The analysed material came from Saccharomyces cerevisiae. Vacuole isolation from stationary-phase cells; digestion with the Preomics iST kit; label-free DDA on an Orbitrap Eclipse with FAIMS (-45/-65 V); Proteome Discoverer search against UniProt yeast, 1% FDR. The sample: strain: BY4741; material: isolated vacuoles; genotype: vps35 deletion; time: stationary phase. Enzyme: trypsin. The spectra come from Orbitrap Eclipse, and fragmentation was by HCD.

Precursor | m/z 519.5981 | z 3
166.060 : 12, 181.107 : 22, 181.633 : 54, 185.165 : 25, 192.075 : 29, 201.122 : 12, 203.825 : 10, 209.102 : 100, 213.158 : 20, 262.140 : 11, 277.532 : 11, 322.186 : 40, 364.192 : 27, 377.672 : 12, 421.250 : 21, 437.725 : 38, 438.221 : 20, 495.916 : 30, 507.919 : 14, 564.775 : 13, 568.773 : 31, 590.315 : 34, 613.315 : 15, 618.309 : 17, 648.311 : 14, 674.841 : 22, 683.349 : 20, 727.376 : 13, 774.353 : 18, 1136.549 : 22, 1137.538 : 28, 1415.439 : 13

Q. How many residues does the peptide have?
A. It contains 13 residues.

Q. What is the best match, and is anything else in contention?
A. AHLVFDFHQVTDK [firm]

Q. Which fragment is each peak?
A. {"181.107": "a2", "185.165": "int LV-CO", "201.122": "int VT", "209.102": "b2", "213.158": "int LV", "262.140": "y2", "322.186": "b3", "364.192": "y6 2+", "421.250": "b4", "437.725": "y7 2+", "568.773": "y9 2+", "590.315": "y5", "618.309": "y10 2+", "674.841": "y11 2+", "683.349": "b6", "727.376": "y6", "1136.549": "y9"}

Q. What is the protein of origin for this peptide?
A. Adenylosuccinate synthetase (ADE12, P80210), residues 103 to 115.